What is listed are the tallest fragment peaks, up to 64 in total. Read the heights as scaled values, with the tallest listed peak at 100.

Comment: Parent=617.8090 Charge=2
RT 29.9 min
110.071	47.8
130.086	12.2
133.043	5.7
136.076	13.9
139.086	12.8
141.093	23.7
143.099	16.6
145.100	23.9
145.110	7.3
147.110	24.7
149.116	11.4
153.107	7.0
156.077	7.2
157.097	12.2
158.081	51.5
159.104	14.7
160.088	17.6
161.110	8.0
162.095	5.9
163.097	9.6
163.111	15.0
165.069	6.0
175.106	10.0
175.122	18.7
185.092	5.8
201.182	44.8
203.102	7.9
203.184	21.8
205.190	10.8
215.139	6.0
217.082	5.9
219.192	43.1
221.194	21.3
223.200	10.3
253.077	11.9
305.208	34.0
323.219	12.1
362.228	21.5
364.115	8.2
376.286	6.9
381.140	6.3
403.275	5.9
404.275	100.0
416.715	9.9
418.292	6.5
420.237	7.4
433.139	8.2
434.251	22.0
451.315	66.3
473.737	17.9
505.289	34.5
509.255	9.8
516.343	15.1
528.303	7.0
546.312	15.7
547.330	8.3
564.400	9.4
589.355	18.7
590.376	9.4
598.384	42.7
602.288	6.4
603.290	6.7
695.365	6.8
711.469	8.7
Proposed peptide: TDM[Oxidation]C[Carbamidomethyl]IFK[iTRAQ8plex]
Probability: 60%
Alternatives: something else [40%]
Neutral mass: 1233.603 Da
Peaks accounted for: 451.32 [y1]; 598.38 [y2]; 711.47 [y3]; 364.12 [b3]; 217.08 [b2]; 133.04 [immonium C(cam)]

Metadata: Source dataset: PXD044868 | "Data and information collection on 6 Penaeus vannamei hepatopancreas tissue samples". Organism of origin: Penaeus vannamei. Proteins were proteolysed with trypsin. Spectra were acquired on Q Exactive HF.